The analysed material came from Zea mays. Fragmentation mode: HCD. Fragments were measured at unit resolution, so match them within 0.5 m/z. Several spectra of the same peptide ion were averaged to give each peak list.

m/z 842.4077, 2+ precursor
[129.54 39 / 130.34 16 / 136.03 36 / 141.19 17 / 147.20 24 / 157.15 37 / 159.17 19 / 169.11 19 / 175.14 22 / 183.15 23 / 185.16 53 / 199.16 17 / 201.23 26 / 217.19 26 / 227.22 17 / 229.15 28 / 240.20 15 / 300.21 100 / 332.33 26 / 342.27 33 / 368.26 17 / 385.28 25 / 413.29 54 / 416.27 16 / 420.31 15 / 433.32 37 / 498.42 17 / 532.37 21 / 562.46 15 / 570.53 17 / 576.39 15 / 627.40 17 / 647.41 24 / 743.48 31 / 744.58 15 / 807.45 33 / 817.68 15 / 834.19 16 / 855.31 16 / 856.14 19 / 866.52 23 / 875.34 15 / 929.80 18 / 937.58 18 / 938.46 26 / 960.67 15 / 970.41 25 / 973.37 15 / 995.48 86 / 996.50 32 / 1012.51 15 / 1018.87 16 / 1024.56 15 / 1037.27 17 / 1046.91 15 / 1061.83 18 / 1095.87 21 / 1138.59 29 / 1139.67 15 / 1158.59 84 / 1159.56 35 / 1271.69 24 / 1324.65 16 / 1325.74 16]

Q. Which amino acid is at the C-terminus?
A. Lysine (K).

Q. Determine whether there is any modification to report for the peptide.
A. Yes. Present: carbamidomethylation on C9.

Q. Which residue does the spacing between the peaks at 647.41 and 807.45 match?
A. The spacing comes out at 160.04. That corresponds to cysteine (C) with carbamidomethylation, residue mass 160.03.

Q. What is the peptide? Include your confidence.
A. ALDLLYGMC(+57.02)DVTNAK
Confidence: 99%

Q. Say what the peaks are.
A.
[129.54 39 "?" / 130.34 16 "?" / 136.03 36 "immonium Y" / 141.19 17 "?" / 147.20 24 "y1" / 157.15 37 "a2" / 159.17 19 "?" / 169.11 19 "?" / 175.14 22 "?" / 183.15 23 "?" / 185.16 53 "b2" / 199.16 17 "?" / 201.23 26 "y2-NH3" / 217.19 26 "?" / 227.22 17 "?" / 229.15 28 "?" / 240.20 15 "?" / 300.21 100 "b3" / 332.33 26 "y3" / 342.27 33 "?" / 368.26 17 "?" / 385.28 25 "a4" / 413.29 54 "b4" / 416.27 16 "y4-NH3" / 420.31 15 "?" / 433.32 37 "y4" / 498.42 17 "a5 or y9^2+" / 532.37 21 "y5" / 562.46 15 "?" / 570.53 17 "?" / 576.39 15 "?" / 627.40 17 "?" / 647.41 24 "y6" / 743.48 31 "?" / 744.58 15 "?" / 807.45 33 "y7" / 817.68 15 "?" / 834.19 16 "?" / 855.31 16 "?" / 856.14 19 "?" / 866.52 23 "?" / 875.34 15 "?" / 929.80 18 "?" / 937.58 18 "?" / 938.46 26 "y8" / 960.67 15 "?" / 970.41 25 "?" / 973.37 15 "?" / 995.48 86 "y9" / 996.50 32 "y9 13C" / 1012.51 15 "?" / 1018.87 16 "?" / 1024.56 15 "?" / 1037.27 17 "?" / 1046.91 15 "?" / 1061.83 18 "?" / 1095.87 21 "?" / 1138.59 29 "?" / 1139.67 15 "?" / 1158.59 84 "y10" / 1159.56 35 "y10 13C" / 1271.69 24 "y11" / 1324.65 16 "a12" / 1325.74 16 "?"]

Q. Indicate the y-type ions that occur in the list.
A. y1, y3, y4, y5, y6, y7, y8, y9, y10 and y11.

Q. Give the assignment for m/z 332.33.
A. That peak, m/z 332.33, is y3: the last 3 residues (NAK), charge 1+.

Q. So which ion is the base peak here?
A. You are looking at b3 at m/z 300.21, which corresponds to the first 3 residues (ALD), charge 1+.

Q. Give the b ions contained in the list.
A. b2, b3 and b4.